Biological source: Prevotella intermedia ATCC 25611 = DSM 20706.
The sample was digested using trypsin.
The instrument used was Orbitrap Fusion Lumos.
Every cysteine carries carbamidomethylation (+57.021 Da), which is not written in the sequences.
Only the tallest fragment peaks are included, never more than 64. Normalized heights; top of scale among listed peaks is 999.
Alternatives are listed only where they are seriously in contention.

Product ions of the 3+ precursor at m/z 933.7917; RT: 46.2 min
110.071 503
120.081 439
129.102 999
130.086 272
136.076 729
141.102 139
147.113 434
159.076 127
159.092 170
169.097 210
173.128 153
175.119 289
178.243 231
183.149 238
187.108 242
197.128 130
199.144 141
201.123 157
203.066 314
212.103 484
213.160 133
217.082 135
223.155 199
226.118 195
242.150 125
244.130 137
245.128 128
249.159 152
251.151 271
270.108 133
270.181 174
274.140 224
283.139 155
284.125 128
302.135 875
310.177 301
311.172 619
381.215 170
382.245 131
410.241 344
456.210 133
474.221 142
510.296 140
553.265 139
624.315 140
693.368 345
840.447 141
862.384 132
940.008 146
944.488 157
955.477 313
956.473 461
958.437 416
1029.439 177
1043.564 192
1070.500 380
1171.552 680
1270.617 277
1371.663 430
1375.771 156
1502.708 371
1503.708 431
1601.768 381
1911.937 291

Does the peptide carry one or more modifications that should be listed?
No reportable modification.

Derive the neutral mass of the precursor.
Result 2798.353 Da; calc: (m/z − 1.00728) × 3.

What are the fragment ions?
147.113 -> y1 | 310.177 -> y2 | 510.296 -> y4 | 840.447 -> y7 | 955.477 -> y8 | 1070.500 -> y9 | 1171.552 -> y10 | 1270.617 -> y11 | 1371.663 -> y12 | 1502.708 -> y13 | 1601.768 -> y14 | 1911.937 -> y17 | 956.473 -> y17 2+ | 203.066 -> b2 | 302.135 -> b3 | 129.102 -> y1-H2O | 130.086 -> y1-NH3 | 284.125 -> b3-H2O | 274.140 -> a3 | 159.076 -> internal GT | 173.128 -> internal TV-CO | 197.128 -> internal VP | 199.144 -> internal VV | 201.123 -> internal TV | 212.103 -> internal PN | 213.160 -> internal VL | 217.082 -> internal TD | 270.181 -> internal VLG | 311.172 -> internal VPN | 410.241 -> internal VPNV | 136.076 -> imm(Y) | 1503.708 -> y13 iso1

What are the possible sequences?
* SDVLGTTDVPNVVMTVTDDDSKTVYK (near certain)

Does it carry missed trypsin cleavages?
Yes, 1: after K22.